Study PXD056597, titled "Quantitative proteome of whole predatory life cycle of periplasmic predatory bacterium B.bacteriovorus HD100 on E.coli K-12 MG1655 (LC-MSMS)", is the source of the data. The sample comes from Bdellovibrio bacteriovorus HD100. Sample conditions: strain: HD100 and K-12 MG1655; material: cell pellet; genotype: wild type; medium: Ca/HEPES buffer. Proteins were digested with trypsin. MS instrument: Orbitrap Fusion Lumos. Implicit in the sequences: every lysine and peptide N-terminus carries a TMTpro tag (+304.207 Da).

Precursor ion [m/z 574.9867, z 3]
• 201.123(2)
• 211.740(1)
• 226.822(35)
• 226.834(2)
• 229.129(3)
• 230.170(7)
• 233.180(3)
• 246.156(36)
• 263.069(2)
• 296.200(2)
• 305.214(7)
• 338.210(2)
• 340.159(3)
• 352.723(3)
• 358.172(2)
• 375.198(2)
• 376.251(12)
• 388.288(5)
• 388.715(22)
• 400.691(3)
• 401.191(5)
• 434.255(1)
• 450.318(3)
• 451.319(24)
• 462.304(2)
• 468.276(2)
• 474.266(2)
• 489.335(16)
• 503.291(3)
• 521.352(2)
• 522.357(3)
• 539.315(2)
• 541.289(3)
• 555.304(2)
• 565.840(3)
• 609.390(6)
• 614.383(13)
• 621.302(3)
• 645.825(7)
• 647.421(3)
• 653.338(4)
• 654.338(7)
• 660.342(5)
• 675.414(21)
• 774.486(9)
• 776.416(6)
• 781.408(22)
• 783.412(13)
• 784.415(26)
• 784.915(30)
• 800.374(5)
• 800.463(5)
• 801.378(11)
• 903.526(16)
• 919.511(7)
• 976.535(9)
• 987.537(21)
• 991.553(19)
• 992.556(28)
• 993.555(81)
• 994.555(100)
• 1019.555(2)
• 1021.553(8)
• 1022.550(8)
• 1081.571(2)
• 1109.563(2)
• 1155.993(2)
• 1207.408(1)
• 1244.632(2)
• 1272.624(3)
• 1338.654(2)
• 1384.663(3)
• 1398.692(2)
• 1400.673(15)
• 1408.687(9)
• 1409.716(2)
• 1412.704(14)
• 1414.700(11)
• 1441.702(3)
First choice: ERADFWYK
How sure: 0.90
Chemical formula: C69[13C]14H121N15[15N]4O20
Precursor error: -0.2 ppm
Cleavages seen: 5 of 7
Protein: Hemolysin-type calcium binding protein / bacteriocin (frpC, Q6ML14)
Taxon: Bdellovibrio bacteriovorus
Measured neutral mass: 1721.938 Da
What each peak is: tag ion = 305.214, b(4)^2+ = 388.715, b(1) = 434.255, y(1) = 451.319, y(4)^2+ = 474.266, y(2) = 614.383, b(4) = 776.416, y(3) = 800.463, a(6) = 1081.571, b(6) = 1109.563, a(7) = 1244.632, b(7) = 1272.624
Another precursor seems to contribute: AIWVEAR/2 at m/z 574.84, with y(2) = 246.156, y(3) = 375.198, b(2) = 489.335, y(5) = 660.342, b(3) = 675.414, b(5) = 903.526